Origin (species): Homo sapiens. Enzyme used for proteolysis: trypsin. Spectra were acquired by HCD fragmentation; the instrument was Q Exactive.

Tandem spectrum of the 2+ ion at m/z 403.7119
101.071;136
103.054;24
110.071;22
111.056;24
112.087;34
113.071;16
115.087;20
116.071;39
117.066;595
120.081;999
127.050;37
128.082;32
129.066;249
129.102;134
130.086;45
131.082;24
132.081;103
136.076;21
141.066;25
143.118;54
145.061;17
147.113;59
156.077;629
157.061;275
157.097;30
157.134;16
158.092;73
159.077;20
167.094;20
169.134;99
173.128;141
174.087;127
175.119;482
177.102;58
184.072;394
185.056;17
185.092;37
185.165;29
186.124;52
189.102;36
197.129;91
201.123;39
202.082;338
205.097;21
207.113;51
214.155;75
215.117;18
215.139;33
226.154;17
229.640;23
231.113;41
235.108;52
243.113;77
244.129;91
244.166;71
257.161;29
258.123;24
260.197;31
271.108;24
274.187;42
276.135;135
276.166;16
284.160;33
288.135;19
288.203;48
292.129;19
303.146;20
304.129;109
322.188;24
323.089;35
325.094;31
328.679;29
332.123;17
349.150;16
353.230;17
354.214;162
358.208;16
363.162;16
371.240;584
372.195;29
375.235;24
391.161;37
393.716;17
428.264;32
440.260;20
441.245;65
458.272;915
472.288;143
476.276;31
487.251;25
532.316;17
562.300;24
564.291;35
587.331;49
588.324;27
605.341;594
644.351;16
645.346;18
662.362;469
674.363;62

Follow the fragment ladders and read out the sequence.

The precursor, m/z 403.7119 with charge state 2+, has neutral mass 805.409 Da.

y series, read from the C-terminus, beginning at water plus a proton (19.018):
y1 175.119: +156.101 = R
y2 274.187: +99.068 = V
y3 371.240: +97.053 = P
y4 458.272: +87.032 = S
y5 605.341: +147.069 = F
y6 662.362: +57.021 = G
Spacing between the final y ion and MH+: 144.05 = S with the terminal +57.02

The b-ion series, read from the N-terminus, with a start of 1.007 (one proton):
b1 145.061: +144.054 = S with the terminal +57.02
b2 202.082: +57.021 = G
b3 349.150: +147.068 = F

The peptide in the match is [Carbamidomethyl]-SGFSPVR, at 805.408 Da by calculation.

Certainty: 0.90
Annotated peaks:
immonium R-NH3 112.087
a1 117.066
immonium F 120.081
b1 145.061
SP-CO internal 157.097
y1-NH3 158.092
PV-CO internal 169.134
a2 174.087
y1 175.119
GF-CO internal 177.102
b2-H2O 184.072
SP internal 185.092
PV internal 197.129
b2 202.082
GF internal 205.097
FS-CO internal 207.113
y4^2 229.640
FS internal 235.108
y2-NH3 257.161
y2 274.187
SPV internal 284.160
GFS internal 292.129
b3 349.150
y3-H2O 353.230
y3-NH3 354.214
y3 371.240
y4-H2O 440.260
y4-NH3 441.245
y4 458.272
y5-H2O 587.331
y5 605.341
y6-H2O 644.351
y6 662.362